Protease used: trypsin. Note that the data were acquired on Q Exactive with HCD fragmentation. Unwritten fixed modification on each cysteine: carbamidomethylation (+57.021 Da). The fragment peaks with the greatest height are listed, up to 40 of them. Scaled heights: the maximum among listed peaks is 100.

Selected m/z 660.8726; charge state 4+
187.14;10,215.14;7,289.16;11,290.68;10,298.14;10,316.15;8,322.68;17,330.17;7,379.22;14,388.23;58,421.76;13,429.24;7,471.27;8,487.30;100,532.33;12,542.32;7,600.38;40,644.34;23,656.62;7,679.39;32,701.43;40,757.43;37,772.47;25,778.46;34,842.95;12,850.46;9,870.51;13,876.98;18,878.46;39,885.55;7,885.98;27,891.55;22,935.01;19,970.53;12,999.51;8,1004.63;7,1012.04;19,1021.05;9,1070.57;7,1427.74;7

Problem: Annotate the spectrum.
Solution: 289.16: y2; 388.23: y3; 487.30: y4; 600.38: y5; 701.43: y6; 772.47: y7; 885.55: y8; 850.46: y15^2; 885.98: y16^2; 644.34: b6; 322.68: b6^2; 757.43: b7; 379.22: b7^2; 870.51: b8; 471.27: b9^2; 1427.74: b13; 842.95: b15^2; 878.46: b16^2; 935.01: b17^2; 970.53: b18^2; 1021.05: b19^2; 876.98: y16-H2O^2; 1012.04: b19-H2O^2; 656.62: precursor-NH3^4; 187.14: TL-CO internal; 215.14: TL internal

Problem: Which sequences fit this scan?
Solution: TGKPLM(+15.99)IIAEDIEKEALATLVVNR (very high)

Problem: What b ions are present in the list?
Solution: b6, b7, b8, b9, b13, b15, b16, b17, b18 and b19.

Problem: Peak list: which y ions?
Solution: y2, y3, y4, y5, y6, y7, y8, y15 and y16.